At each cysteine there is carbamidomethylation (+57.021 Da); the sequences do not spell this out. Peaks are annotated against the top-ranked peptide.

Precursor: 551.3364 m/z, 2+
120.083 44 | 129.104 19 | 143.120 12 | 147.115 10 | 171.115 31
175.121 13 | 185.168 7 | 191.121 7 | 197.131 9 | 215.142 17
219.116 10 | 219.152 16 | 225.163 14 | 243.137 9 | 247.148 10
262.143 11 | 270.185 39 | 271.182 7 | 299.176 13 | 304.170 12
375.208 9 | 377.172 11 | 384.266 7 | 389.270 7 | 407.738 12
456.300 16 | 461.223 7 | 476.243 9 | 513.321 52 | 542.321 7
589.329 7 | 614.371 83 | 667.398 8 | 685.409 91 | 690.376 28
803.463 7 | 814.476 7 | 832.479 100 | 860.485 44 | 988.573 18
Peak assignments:
- 175.121: y1 +R
- 456.300: y4 +PAI
- 513.321: y5 +G
- 614.371: y6 +T
- 685.409: y7 +A
- 832.479: y8 +F
- 988.573: y10 +GV
- 171.115: b2 +LG
- 270.185: b3 +V
- 271.182: y2-NH3
- 299.176: y6-NH3²⁺
- 667.398: y7-H2O
- 814.476: y8-H2O
- 407.738: y8-H2O²⁺
- 143.120: a2
- 191.121: internal-FA-CO
- 219.116: internal-FA
- 219.152: internal-VF-CO
- 247.148: internal-VF
- 304.170: internal-GVF
- 375.208: internal-GVFA
- 120.083: immonium F
Ranking:
- LGVFATGPAIR 90%
Theoretical neutral mass: 1100.6342 Da | Mass error: +21.8 ppm | Matched intensity: 73% | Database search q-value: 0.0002
Likely interfering peptide: AGIGITLVDDK (2+), giving y1 147.115, y2 262.143, y3 377.172, y4 476.243, y5 589.329, y6 690.376, y7 803.463, y8 860.485

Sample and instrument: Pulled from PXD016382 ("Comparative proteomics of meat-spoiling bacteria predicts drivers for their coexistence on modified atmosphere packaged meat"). Sample details: material: bacterial cells; medium: meat simulation medium; time: exponential growth phase. Proteolytic enzyme: trypsin. These are HCD spectra acquired on Q Exactive HF-X.